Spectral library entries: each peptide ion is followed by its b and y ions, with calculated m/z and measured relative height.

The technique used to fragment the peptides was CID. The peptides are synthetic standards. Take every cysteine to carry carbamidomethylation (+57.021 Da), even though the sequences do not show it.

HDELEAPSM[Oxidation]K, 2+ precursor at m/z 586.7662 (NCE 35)
253.093 / 41 [b2]
294.148 / 6 [y2]
381.180 / 12 [y3]
382.136 / 18 [b3]
440.196 / 6 [b8^2]
460.723 / 18 [y8^2]
478.233 / 59 [y4]
495.220 / 35 [b4]
513.714 / 18 [b9^2]
518.237 / 12 [y9^2]
549.270 / 100 [y5]
624.262 / 71 [b5]
678.313 / 35 [y6]
695.299 / 82 [b6]
791.397 / 29 [y7]
792.352 / 18 [b7]
879.384 / 12 [b8]
920.439 / 59 [y8]
1026.420 / 12 [b9]
1035.466 / 53 [y9]

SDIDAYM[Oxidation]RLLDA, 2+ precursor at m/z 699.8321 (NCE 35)
205.082 / 2 [y2]
316.150 / 2 [b3]
318.166 / 5 [y3]
431.177 / 5 [b4]
484.711 / 5 [b8^2]
502.214 / 6 [b5]
541.253 / 51 [b9^2]
542.261 / 7 [y9^2]
587.351 / 8 [y5]
597.795 / 78 [b10^2]
598.803 / 23 [y10^2]
655.308 / 100 [b11^2]
656.316 / 17 [y11^2]
665.278 / 7 [b6]
734.387 / 7 [y6]
812.313 / 5 [b7]
897.450 / 9 [y7]
968.414 / 11 [b8]
1081.498 / 33 [b9]
1083.514 / 12 [y9]
1194.582 / 25 [b10]
1196.598 / 6 [y10]

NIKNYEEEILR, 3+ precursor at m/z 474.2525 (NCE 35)
175.119 / 6 [y1]
201.147 / 3 [y3^2]
228.134 / 12 [b2]
265.668 / 1 [y4^2]
288.203 / 13 [y2]
330.190 / 6 [y5^2]
381.693 / 26 [b6^2]
401.287 / 16 [y3]
446.214 / 15 [b7^2]
510.735 / 9 [b8^2]
530.330 / 22 [y4]
567.277 / 8 [b9^2]
597.312 / 100 [y9^2]
623.819 / 2 [b10^2]
633.336 / 3 [b5]
653.854 / 3 [y10^2]
659.372 / 49 [y5]
762.378 / 8 [b6]
788.415 / 1 [y6]
891.421 / 2 [b7]
1020.463 / 3 [b8]